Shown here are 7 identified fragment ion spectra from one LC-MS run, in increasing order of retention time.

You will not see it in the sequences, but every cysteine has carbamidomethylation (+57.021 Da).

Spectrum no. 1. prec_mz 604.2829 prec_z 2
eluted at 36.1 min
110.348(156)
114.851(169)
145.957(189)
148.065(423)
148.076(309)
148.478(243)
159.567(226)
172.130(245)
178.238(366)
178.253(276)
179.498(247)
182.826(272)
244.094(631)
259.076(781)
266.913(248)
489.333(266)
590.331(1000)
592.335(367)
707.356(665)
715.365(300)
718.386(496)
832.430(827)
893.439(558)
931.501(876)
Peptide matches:
1) AGDAWDTTKDK | strong
Mods: none
Calculated mass: 1206.5517 Da
Share of listed intensity explained: 22%
Bonds covered: 4 of 10
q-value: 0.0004
Neutral mass: 1206.551 Da
Residues the ladder does not order: A1-D3, T7-K11
Ions assigned: 244.094 = b3; 592.335 = y5; 707.356 = y6; 893.439 = y7

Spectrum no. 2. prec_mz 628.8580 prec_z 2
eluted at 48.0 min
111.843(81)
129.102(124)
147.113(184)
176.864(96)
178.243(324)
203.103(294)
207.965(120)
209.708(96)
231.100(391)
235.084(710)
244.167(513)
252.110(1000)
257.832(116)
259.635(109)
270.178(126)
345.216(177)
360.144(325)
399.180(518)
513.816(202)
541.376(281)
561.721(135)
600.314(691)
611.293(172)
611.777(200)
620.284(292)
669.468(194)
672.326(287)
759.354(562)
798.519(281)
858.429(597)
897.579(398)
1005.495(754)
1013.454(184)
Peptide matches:
1) TEEVEKPVVVK | very strong
Mods: none
Calculated mass: 1255.7024 Da
Share of listed intensity explained: 25%
Bonds covered: 6 of 10
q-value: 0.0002
Neutral mass: 1255.701 Da
Residues the ladder does not order: T1-E2, P7-V10
Ions assigned: 129.102 = y1-H2O; 147.113 = y1; 203.103 = a2; 231.100 = b2; 360.144 = b3; 513.816 = y9++; 541.376 = y5; 669.468 = y6; 798.519 = y7; 897.579 = y8
Probable second peptide in the scan: NHFVSPDDTPK/2 at m/z 628.80, with 244.167 = y2; 252.110 = b2; 345.216 = y3; 399.180 = b3; 672.326 = y6; 759.354 = y7; 858.429 = y8; 1005.495 = y9

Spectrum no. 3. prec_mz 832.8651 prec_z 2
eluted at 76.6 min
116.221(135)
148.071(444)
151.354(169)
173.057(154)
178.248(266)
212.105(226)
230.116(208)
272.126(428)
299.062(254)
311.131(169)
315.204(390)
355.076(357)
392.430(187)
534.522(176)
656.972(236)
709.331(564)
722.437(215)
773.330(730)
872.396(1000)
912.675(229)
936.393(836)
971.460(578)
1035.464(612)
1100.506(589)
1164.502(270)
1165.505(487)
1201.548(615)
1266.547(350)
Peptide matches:
1) DGVQTEVYGSSGM[Oxidation]YR | strong
Mods: oxidation on M13
Calculated mass: 1663.7148 Da
Share of listed intensity explained: 53%
Bonds covered: 6 of 14
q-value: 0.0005
Neutral mass: 1663.716 Da
Residues the ladder does not order: D1-G2, Q4-T5, G9-R15
Ions assigned: 173.057 = b2; 272.126 = b3; 709.331 = y7-CH4SO; 773.330 = y7; 872.396 = y8-CH4SO; 936.393 = y8; 971.460 = y9-CH4SO; 1035.464 = y9; 1100.506 = y10-CH4SO; 1164.502 = y10

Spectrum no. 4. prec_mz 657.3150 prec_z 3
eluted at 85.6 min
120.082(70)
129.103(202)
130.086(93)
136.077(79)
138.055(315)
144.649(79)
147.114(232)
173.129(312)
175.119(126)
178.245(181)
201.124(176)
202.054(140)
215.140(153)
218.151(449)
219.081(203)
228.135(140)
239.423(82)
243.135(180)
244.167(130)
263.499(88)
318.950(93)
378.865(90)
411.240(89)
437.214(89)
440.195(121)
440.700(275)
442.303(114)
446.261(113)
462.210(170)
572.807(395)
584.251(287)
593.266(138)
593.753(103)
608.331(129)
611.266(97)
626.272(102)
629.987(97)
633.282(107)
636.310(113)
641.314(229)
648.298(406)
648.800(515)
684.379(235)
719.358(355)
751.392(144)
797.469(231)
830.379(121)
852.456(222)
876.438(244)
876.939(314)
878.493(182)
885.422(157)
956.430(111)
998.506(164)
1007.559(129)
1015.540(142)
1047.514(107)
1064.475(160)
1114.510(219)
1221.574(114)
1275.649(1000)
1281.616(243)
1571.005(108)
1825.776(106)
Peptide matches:
1) AM[Oxidation]SNLGVSFGSADREVDAK | strong
Mods: oxidation on M2
Calculated mass: 1968.9211 Da
Share of listed intensity explained: 24%
Bonds covered: 6 of 18
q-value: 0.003
Neutral mass: 1968.923 Da
Residues the ladder does not order: A1-M2, S3-L5, G6-V7, S8-F9, G10-D17
Ions assigned: 120.082 = imm. F; 129.103 = y1-H2O; 130.086 = y1-NH3; 147.114 = y1; 201.124 = y2-NH3; 218.151 = y2; 219.081 = b2; 641.314 = y12++; 719.358 = y14++; 876.438 = y17++; 876.939 = y17++ iso1; 1047.514 = y10; 1281.616 = y12

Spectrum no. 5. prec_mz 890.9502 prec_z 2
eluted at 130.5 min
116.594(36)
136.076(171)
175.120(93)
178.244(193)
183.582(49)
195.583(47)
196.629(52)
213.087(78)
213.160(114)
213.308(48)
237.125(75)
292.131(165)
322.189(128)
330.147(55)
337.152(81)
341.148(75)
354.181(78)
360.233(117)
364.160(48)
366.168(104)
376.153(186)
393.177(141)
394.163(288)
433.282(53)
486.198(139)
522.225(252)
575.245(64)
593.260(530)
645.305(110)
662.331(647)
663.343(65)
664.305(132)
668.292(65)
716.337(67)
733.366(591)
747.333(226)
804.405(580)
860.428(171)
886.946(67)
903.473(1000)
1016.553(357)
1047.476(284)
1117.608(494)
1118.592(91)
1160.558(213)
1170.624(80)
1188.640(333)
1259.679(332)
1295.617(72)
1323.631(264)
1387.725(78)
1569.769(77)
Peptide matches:
1) [Acetyl]-STYQAATIVAAPNEFR | very strong
Mods: acetylation on the N-terminus
Calculated mass: 1779.8792 Da
Share of listed intensity explained: 76%
Bonds covered: 11 of 15
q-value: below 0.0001
Neutral mass: 1779.886 Da
Residues the ladder does not order: S1-Y3, P12-E14
Ions assigned: 136.076 = imm. Y; 175.120 = y1; 213.087 = b2-H2O; 292.131 = internal YQ; 322.189 = y2; 341.148 = internal PNE; 354.181 = internal AAPN; 366.168 = a3; 376.153 = b3-H2O; 393.177 = internal TYQ; 394.163 = b3; 522.225 = b4; 575.245 = b5-H2O; 593.260 = b5; 645.305 = y5-NH3; 662.331 = y5; 664.305 = b6; 716.337 = y6-NH3; 733.366 = y6; 747.333 = b7-H2O; 804.405 = y7; 860.428 = b8-H2O; 903.473 = y8; 1016.553 = y9; 1117.608 = y10; 1170.624 = y11-H2O; 1188.640 = y11; 1259.679 = y12
Probable second peptide in the scan: VLFVYINTDVEENAR/2 at m/z 891.45, with 213.160 = b2; 360.233 = b3; 1047.476 = y9; 1160.558 = y10; 1323.631 = y11; 1569.769 = y13

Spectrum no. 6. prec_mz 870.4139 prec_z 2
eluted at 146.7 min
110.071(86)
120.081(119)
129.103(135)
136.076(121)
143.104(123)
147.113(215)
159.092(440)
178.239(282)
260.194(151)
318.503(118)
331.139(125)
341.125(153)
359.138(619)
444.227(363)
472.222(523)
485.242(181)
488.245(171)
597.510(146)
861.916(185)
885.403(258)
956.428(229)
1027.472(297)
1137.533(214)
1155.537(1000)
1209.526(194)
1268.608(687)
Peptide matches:
1) DGWLIGAAATFDSSSNK | strong
Mods: none
Calculated mass: 1738.8162 Da
Share of listed intensity explained: 78%
Bonds covered: 7 of 16
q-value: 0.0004
Neutral mass: 1738.813 Da
Residues the ladder does not order: D1-W3, G6-A7, T10-N16
Ions assigned: 120.081 = imm. F; 129.103 = y1-H2O; 147.113 = y1; 159.092 = imm. W; 331.139 = a3; 341.125 = b3-H2O; 359.138 = b3; 444.227 = a4; 472.222 = b4; 861.916 = p-NH3++; 885.403 = y8; 956.428 = y9; 1027.472 = y10; 1137.533 = y12-H2O; 1155.537 = y12; 1268.608 = y13

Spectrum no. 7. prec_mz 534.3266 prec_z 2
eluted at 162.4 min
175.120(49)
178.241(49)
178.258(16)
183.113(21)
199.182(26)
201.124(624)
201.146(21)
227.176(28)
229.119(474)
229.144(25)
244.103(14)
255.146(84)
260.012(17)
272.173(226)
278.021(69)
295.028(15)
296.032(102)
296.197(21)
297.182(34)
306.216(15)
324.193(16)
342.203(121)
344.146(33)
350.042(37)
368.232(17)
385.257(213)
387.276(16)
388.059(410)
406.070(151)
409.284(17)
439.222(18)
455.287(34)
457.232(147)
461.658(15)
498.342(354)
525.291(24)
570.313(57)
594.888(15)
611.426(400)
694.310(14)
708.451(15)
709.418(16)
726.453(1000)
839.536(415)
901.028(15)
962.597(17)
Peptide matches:
1) DLIDLIIPR | very strong
Mods: none
Calculated mass: 1066.6386 Da
Share of listed intensity explained: 78%
Bonds covered: 7 of 8
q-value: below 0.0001
Neutral mass: 1066.639 Da
Residues the ladder does not order: D1-L2
Ions assigned: 175.120 = y1; 199.182 = internal LI-CO; 201.124 = a2; 227.176 = internal LI; 229.119 = b2; 255.146 = y2-NH3; 272.173 = y2; 306.216 = y5++; 324.193 = b3-H2O; 342.203 = b3; 368.232 = y3-NH3; 385.257 = y3; 439.222 = b4-H2O; 455.287 = internal LIDL; 457.232 = b4; 498.342 = y4; 570.313 = b5; 611.426 = y5; 726.453 = y6; 839.536 = y7

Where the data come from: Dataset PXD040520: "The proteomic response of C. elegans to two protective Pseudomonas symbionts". Sample: Caenorhabditis elegans. The sample: material: whole body; genotype: wild type; treatment: Pseudomonas lurida MYb11; time: 12 h post L4 (young adult); medium: peptone-free medium plates. Digestion protease: trypsin. Instrument used: Orbitrap Fusion Lumos. Fragmentation used: HCD.